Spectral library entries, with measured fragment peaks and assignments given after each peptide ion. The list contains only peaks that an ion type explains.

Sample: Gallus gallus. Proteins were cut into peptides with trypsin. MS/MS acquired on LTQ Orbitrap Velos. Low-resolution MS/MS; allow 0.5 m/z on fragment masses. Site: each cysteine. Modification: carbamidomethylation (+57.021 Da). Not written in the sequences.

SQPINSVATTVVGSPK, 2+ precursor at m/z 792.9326
331.08, 5 <y3>
487.21, 4 <y5>
586.38, 2 <y6>
627.35, 3 <b6>
676.65, 16 <y14-18^2>
685.60, 100 <y14^2>
687.26, 3 <y7>
859.56, 17 <y9>
860.52, 6 <y9 13C>
958.66, 6 <y10>
1045.77, 2 <y11>
1159.65, 6 <y12>
1160.83, 4 <y12 13C>
1369.79, 13 <y14>
1370.84, 8 <y14 13C>
Confidence: 99%

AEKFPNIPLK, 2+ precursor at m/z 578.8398
329.17, 8 <b3>
339.34, 2 <y3-18>
357.21, 19 <y3>
358.28, 4 <y3 13C>
448.22, 5 <a4>
458.26, 16 <b4-18>
470.39, 7 <y4>
476.26, 46 <b4>
477.27, 9 <b4 13C>
478.96, 47 <y8^2>
543.57, 15 <y9^2>
584.44, 2 <y5>
663.47, 2 <y6-18>
681.53, 100 <y6>
682.48, 30 <y6 13C>
783.59, 2 <b7-17>
800.49, 10 <b7>
801.62, 4 <b7 13C>
810.58, 3 <y7-18>
828.60, 51 <y7>
829.60, 20 <y7 13C>
956.75, 7 <y8>
957.84, 3 <y8 13C>
1010.61, 4 <b9>
Confidence: 99%

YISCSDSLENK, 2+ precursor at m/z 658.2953
249.08, 39 <a2>
277.12, 12 <b2>
364.36, 5 <b3>
390.27, 4 <y3>
503.41, 3 <y4>
506.49, 3 <b4-18>
590.48, 6 <y5>
591.42, 3 <y5 13C>
705.45, 7 <y6>
706.51, 4 <y6 13C>
792.58, 18 <y7>
793.68, 5 <y7 13C>
813.62, 4 <b7>
926.45, 3 <b8>
952.70, 8 <y8>
1037.64, 3 <b9-18>
1039.56, 100 <y9>
1040.54, 43 <y9 13C>
1055.70, 4 <b9>
Confidence: 99%